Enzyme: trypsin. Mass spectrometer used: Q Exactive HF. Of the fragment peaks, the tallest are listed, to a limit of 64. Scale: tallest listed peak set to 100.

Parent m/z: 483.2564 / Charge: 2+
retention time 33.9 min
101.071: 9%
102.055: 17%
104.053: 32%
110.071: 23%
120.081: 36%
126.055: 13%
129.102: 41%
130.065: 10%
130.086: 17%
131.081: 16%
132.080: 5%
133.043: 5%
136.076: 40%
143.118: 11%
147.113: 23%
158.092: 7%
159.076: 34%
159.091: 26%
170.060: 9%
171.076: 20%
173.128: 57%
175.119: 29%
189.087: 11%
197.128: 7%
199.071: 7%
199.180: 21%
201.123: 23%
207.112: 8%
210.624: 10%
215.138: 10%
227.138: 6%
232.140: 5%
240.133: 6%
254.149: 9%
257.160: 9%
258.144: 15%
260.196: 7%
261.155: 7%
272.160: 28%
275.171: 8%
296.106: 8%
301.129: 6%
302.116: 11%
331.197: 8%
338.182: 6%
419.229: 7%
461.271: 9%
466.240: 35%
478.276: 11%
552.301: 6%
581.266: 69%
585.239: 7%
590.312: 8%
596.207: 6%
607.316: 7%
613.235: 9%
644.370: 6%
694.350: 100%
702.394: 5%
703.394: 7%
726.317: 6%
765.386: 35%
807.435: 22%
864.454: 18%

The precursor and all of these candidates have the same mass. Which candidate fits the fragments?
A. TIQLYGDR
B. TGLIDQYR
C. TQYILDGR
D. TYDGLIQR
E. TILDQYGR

B, namely TGLIDQYR.

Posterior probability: 0.99
Peak labels:
m/z 175.12: y1
m/z 338.18: y2
m/z 466.24: y3
m/z 581.27: y4
m/z 694.35: y5
m/z 807.44: y6
m/z 864.45: y7
m/z 159.08: b2
m/z 272.16: b3
m/z 158.09: y1-NH3
m/z 254.15: b3-H2O
m/z 131.08: a2
m/z 101.07: immonium Q
m/z 136.08: immonium Y